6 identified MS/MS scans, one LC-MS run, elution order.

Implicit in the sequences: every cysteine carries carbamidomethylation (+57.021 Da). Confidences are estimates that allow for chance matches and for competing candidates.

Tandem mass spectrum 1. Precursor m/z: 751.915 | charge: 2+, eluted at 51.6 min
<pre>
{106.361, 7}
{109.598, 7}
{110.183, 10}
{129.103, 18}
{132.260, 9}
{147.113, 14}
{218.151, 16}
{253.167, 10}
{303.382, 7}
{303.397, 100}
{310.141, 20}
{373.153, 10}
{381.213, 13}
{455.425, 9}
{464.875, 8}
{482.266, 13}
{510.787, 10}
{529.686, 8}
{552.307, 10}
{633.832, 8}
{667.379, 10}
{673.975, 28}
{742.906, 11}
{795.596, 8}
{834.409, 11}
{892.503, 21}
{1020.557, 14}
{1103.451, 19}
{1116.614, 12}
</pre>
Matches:
- LREAVVSHQTYAK isolated at M+1 - 99%
Monoisotopic mass: 1500.8049 Da | Organism: Drosophila melanogaster
Peak labels: 147.113: y1, 218.151: y2, 381.213: y3, 482.266: y4, 834.409: y7, 892.503: b8, 1020.557: b9, 510.787: b9 2+, 129.103: y1-H2O, 253.167: b2-NH3, 552.307: b5-NH3, 633.832: b11-H2O 2+, 742.906: parent-NH3 2+

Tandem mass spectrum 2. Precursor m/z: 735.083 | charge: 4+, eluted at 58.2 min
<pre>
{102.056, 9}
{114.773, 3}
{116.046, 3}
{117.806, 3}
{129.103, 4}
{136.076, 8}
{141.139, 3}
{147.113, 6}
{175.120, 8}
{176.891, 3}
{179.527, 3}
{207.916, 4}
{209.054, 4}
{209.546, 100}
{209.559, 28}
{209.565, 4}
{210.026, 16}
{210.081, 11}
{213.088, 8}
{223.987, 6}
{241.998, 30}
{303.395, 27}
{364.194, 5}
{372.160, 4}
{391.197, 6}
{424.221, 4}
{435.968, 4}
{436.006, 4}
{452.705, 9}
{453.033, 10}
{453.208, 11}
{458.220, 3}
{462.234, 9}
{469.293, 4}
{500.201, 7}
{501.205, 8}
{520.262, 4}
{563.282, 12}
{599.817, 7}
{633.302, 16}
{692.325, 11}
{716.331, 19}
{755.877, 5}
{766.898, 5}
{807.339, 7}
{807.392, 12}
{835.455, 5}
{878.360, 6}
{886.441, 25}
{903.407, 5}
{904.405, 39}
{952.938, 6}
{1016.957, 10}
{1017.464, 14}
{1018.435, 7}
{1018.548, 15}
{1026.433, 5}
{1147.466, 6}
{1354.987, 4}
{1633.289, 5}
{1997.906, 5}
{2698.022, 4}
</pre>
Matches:
- RAVAATSNDPQRENYDDEPDETASER isolated at M+1 - 85%
Monoisotopic mass: 2935.2816 Da | Organism: Drosophila melanogaster
Peak labels: 175.120: y1, 391.197: y3, 462.234: y4, 563.282: y5, 692.325: y6, 904.405: y8, 452.705: y8 2+, 469.293: b5, 886.441: b9, 755.877: b14 2+, 1016.957: b18 2+, 102.056: imm(E), 136.076: imm(Y), 453.208: y8 2+ isotope, 1017.464: b18 2+ isotope

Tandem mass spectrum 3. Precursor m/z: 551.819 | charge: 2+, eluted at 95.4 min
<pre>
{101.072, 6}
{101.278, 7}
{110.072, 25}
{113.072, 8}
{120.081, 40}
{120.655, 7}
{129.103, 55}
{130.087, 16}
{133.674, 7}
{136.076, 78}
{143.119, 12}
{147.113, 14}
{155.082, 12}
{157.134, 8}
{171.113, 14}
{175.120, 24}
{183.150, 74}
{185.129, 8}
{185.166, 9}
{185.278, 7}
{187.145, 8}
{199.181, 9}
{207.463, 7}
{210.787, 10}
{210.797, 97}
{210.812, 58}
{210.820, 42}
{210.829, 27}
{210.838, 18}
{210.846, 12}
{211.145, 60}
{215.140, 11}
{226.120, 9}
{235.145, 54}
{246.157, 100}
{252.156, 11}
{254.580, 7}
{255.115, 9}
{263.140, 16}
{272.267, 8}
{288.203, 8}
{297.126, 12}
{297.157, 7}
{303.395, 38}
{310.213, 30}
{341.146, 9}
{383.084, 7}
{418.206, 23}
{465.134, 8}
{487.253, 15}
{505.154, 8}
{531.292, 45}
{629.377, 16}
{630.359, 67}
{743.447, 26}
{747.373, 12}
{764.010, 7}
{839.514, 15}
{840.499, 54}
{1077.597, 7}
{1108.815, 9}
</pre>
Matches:
- VYPLVIGN[Deamidated]AR - 99%
Monoisotopic mass: 1101.6182 Da | Organism: Drosophila melanogaster
Peak labels: 175.120: y1, 246.157: y2, 418.206: y4, 531.292: y5, 630.359: y6, 743.447: y7, 840.499: y8, 263.140: b2, 235.145: a2, 310.213: int. PLV, 136.076: imm(Y)

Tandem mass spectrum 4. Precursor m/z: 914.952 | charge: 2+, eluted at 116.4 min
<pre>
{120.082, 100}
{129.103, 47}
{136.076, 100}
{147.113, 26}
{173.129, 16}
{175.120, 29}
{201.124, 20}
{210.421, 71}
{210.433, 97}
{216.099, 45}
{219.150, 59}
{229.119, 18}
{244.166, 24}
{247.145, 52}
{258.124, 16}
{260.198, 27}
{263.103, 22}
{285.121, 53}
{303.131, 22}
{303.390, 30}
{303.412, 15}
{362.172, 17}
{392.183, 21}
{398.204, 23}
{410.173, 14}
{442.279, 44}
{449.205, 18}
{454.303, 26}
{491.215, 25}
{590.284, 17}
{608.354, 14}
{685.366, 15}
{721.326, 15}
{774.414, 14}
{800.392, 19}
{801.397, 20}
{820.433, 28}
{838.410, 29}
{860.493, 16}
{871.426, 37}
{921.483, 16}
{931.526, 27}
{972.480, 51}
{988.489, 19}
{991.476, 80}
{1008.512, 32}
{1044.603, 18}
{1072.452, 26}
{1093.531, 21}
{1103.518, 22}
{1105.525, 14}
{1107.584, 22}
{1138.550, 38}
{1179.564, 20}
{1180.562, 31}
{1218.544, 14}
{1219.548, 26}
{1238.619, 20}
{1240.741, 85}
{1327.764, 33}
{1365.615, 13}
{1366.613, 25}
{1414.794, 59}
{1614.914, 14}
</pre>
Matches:
- FDVEVMVSTPDFTGRK isolated at M+1 - 99%
Monoisotopic mass: 1826.8873 Da | Organism: Drosophila melanogaster
Peak labels: 147.113: y1, 608.354: y5, 820.433: y7, 921.483: y8, 1008.512: y9, 1107.584: y10, 1238.619: y11, 263.103: b2, 362.172: b3, 491.215: b4, 590.284: b5, 721.326: b6, 1105.525: b10, 129.103: y1-H2O, 120.082: imm(F)

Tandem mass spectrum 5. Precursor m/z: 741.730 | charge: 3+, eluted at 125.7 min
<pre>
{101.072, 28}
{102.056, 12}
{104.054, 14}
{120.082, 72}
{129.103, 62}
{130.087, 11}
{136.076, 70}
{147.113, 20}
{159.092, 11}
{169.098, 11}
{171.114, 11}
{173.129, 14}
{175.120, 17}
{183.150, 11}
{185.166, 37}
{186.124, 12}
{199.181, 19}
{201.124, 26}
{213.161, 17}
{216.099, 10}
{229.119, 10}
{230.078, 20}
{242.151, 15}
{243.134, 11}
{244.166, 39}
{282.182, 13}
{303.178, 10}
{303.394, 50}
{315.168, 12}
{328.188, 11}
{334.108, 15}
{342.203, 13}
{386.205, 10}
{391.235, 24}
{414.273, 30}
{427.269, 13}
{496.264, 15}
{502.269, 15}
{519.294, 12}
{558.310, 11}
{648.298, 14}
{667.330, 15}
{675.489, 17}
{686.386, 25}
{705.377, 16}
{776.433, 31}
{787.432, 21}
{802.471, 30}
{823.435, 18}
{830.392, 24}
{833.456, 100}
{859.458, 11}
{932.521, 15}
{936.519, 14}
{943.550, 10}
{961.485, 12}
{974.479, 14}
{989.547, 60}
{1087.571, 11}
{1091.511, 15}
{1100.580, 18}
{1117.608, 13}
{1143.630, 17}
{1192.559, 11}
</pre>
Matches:
- GKVAAMFAESIQGVGGTVQFPK isolated at M+1 - 99%
Monoisotopic mass: 2221.1565 Da
Peak labels: 147.113: y1, 244.166: y2, 391.235: y3, 519.294: y4, 776.433: y7, 833.456: y8, 932.521: y9, 989.547: y10, 1117.608: y11, 186.124: b2, 427.269: b5, 558.310: b6, 705.377: b7, 129.103: y1-H2O, 130.087: y1-NH3, 502.269: y4-NH3, 1100.580: y11-NH3, 169.098: b2-NH3, 974.479: b10-H2O, 1087.571: b11-H2O, 216.099: int. GGT, 242.151: int. VAA, 315.168: int. VGGT, 386.205: int. SIQG, 101.072: imm(Q), 102.056: imm(E), 104.054: imm(M), 120.082: imm(F)

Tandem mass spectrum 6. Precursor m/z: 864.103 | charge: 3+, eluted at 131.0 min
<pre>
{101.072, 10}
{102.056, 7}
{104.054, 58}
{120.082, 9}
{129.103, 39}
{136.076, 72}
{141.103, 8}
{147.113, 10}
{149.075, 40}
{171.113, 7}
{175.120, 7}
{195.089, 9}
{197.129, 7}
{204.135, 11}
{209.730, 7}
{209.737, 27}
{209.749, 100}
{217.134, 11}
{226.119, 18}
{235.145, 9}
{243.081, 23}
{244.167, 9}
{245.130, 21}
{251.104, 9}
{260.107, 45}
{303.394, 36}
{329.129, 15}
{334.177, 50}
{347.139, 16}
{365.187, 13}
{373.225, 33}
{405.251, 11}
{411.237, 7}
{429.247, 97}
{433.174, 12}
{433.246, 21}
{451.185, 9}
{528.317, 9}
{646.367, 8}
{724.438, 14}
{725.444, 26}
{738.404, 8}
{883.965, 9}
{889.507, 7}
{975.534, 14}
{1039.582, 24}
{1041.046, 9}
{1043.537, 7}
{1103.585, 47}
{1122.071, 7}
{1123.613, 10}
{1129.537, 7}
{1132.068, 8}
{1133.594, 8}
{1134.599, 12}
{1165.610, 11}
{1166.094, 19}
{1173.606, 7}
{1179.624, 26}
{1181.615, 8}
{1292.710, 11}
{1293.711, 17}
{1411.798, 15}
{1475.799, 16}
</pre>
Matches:
- MQSYAELYGAPFKPAQTLLDM[Oxidation]AK isolated at M+1 - 90%
Monoisotopic mass: 2588.2655 Da | Organism: Drosophila melanogaster
Peak labels: 147.113: y1, 365.187: y3, 1103.585: y10, 1475.799: y13, 738.404: y13 2+, 883.965: y16 2+, 1122.071: y20 2+, 260.107: b2, 347.139: b3, 129.103: y1-H2O, 1039.582: y10-CH4SO, 1411.798: y13-CH4SO, 243.081: b2-NH3, 329.129: b3-H2O, 226.119: int. GAP, 334.177: int. LYG, 373.225: int. PFK, 451.185: int. SYAE, 101.072: imm(Q), 102.056: imm(E), 104.054: imm(M), 120.082: imm(F), 136.076: imm(Y)

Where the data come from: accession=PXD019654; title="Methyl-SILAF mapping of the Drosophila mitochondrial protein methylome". The biological material was derived from Drosophila melanogaster. Peptides were generated by digestion with trypsin. Fragmented by HCD.